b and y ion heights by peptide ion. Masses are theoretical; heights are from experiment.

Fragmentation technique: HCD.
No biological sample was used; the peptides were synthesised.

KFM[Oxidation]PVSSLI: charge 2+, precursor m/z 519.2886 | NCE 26
[132.102,7529] = y1
[245.186,2158] = y2
[276.171,98] = b2
[310.167,1982] = b5^2
[332.218,228] = y3
[353.683,193] = b6^2
[397.199,233] = b7^2
[419.250,364] = y4
[423.206,1984] = b3
[453.741,189] = b8^2
[520.259,72] = b4
[615.371,1478] = y6
[619.327,2396] = b5
[706.359,1282] = b6
[762.407,72] = y7
[793.391,9370] = b7
[906.475,10000] = b8

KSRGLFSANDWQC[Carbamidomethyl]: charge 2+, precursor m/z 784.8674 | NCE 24
[179.048,3149] = y1
[216.134,121] = b2
[307.107,2311] = y2
[372.235,282] = b3
[481.264,117] = b9^2
[493.186,2449] = y3
[538.778,1044] = b10^2
[542.341,673] = b5
[608.213,157] = y4
[631.817,1796] = b11^2
[689.409,1088] = b6
[695.847,10000] = b12^2
[720.820,333] = y12^2
[722.256,336] = y5
[793.293,278] = y6
[847.478,840] = b8
[880.325,510] = y7
[961.521,773] = b9
[1027.394,291] = y8
[1076.548,4170] = b10
[1262.628,1920] = b11
[1390.686,887] = b12
[1440.632,557] = y12

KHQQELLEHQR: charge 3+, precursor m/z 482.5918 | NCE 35
[175.119,10000] = y1
[220.622,1267] = y3^2
[261.643,248] = b4^2
[266.161,702] = b2
[285.143,261] = y4^2
[303.178,1801] = y2
[326.164,1491] = b5^2
[341.685,993] = y5^2
[382.706,904] = b6^2
[398.227,993] = y6^2
[440.236,6930] = y3
[526.778,434] = y8^2
[569.279,5959] = y4
[590.807,451] = y9^2
[651.321,1480] = b5
[659.337,2360] = y10^2
[682.363,3973] = y5
[764.405,927] = b6
[795.447,1265] = y6
[924.490,828] = y7
[1052.548,463] = y8

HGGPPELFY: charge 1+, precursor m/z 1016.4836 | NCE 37
[182.081,874] = y1
[195.088,8599] = b2
[252.109,5728] = b3
[329.150,2253] = y2
[349.162,1802] = b4
[446.215,1475] = b5
[575.257,5635] = b6
[668.329,1544] = y5
[688.341,2932] = b7
[765.382,10000] = y6
[835.410,1157] = b8

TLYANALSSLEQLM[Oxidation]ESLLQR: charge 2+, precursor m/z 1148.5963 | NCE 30
[175.119,4175] = y1
[215.139,7388] = b2
[303.178,5010] = y2
[378.202,5620] = b3
[416.262,4956] = y3
[449.239,1921] = b4
[529.346,2715] = y4
[563.282,1154] = b5
[616.378,5156] = y5
[634.320,7021] = b6
[745.420,4238] = y6
[747.404,2103] = b7
[834.436,402] = b8
[892.456,5049] = y7
[1005.540,4065] = y8
[1133.598,5044] = y9
[1262.641,7944] = y10
[1375.725,3516] = y11
[1462.757,6162] = y12
[1549.789,10000] = y13
[1662.873,3389] = y14
[1733.910,1353] = y15
[1847.953,972] = y16

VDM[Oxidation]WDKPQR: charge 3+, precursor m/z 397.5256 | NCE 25
[175.119,327] = y1
[200.619,250] = y3^2
[215.103,592] = b2
[264.666,211] = y4^2
[303.178,105] = y2
[322.180,223] = y5^2
[362.138,178] = b3
[400.230,1929] = y3
[415.219,1350] = y6^2
[488.737,3071] = y7^2
[528.325,822] = y4
[546.251,10000] = y8^2
[548.217,11] = b4
[643.352,699] = y5
[663.244,49] = b5
[829.432,535] = y6

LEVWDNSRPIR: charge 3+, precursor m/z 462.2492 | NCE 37
[175.119,9526] = y1
[243.134,5088] = b2
[288.203,1375] = y2
[314.698,600] = y5^2
[342.202,615] = b3
[371.720,8247] = y6^2
[385.256,4170] = y3
[429.233,2695] = y7^2
[522.273,8330] = y8^2
[571.807,10000] = y9^2
[636.328,5171] = y10^2
[742.432,538] = y6

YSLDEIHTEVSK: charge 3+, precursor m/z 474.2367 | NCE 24
[147.113,446] = y1
[234.145,353] = y2
[251.103,2800] = b2
[333.213,182] = y3
[350.685,350] = y6^2
[407.227,919] = y7^2
[429.703,163] = b7^2
[462.256,195] = y4
[471.748,906] = y8^2
[479.214,116] = b4
[480.227,77] = b8^2
[529.262,3123] = y9^2
[563.304,632] = y5
[585.804,9487] = y10^2
[629.320,10000] = y11^2
[637.799,82] = b11^2
[700.362,712] = y6
[813.446,212] = y7
[942.489,124] = y8
[1057.516,201] = y9

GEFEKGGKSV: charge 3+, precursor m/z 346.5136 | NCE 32
[118.086,5322] = y1
[187.071,6187] = b2
[205.118,6548] = y2
[288.179,5762] = y6^2
[333.213,2185] = y3
[352.701,1249] = y7^2
[390.235,1355] = y4
[426.235,1746] = y8^2
[447.256,8496] = y5
[575.351,10000] = y6
[704.394,2747] = y7

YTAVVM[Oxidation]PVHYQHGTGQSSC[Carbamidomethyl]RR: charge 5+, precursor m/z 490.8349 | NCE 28
[175.119,508] = y1
[265.118,1450] = b2
[336.155,179] = b3
[382.512,196] = y10^3
[435.224,163] = b4
[476.225,192] = y8^2
[491.251,10000] = y3
[504.736,2546] = y9^2
[525.239,2612] = y13^3
[534.292,248] = b5
[553.265,175] = b15^3
[558.262,324] = y14^3
[590.613,9053] = y15^3
[637.294,430] = y11^2
[639.625,4067] = y16^3
[672.648,3464] = y17^3
[705.671,892] = y18^3
[718.826,841] = y12^2
[787.355,1168] = y13^2
[885.416,2255] = y15^2

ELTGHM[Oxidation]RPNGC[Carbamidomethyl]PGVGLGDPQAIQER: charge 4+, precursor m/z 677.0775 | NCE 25
[175.119,265] = y1
[243.134,80] = b2
[273.156,87] = y4^2
[304.162,309] = y2
[372.704,90] = y6^2
[401.203,83] = b4
[421.230,10000] = y7^2
[432.220,1121] = y3
[475.212,285] = b13^3
[478.743,594] = y8^2
[507.254,191] = y9^2
[508.234,168] = b14^3
[527.242,511] = b15^3
[545.304,1477] = y4
[563.796,198] = y10^2
[564.936,106] = b16^3
[583.943,79] = b17^3
[592.307,198] = y11^2
[616.341,2322] = y5
[622.286,142] = b18^3
[635.277,686] = b11^2
[654.637,261] = b19^3
[697.323,181] = b20^3
[712.314,1840] = b13^2
[721.002,534] = b21^3
[744.400,930] = y6
[761.848,2231] = b14^2
[790.359,4778] = b15^2
[821.725,113] = y23^3
[841.453,3054] = y7
[846.901,774] = b16^2
[875.412,643] = b17^2
[884.426,164] = y17^2
[932.925,5371] = b18^2
[956.480,346] = y8
[1013.501,997] = y9
[1045.481,212] = b20^2
[1183.607,190] = y11
[1269.546,123] = b11

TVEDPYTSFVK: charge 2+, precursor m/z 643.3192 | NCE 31
[147.113,2227] = y1
[201.123,10000] = b2
[246.181,573] = y2
[330.166,1044] = b3
[393.250,539] = y3
[421.226,2710] = y7^2
[445.193,848] = b4
[478.740,263] = y8^2
[480.282,1095] = y4
[581.329,1453] = y5
[744.393,792] = y6
[841.445,8525] = y7
[956.472,3218] = y8
[1085.515,9668] = y9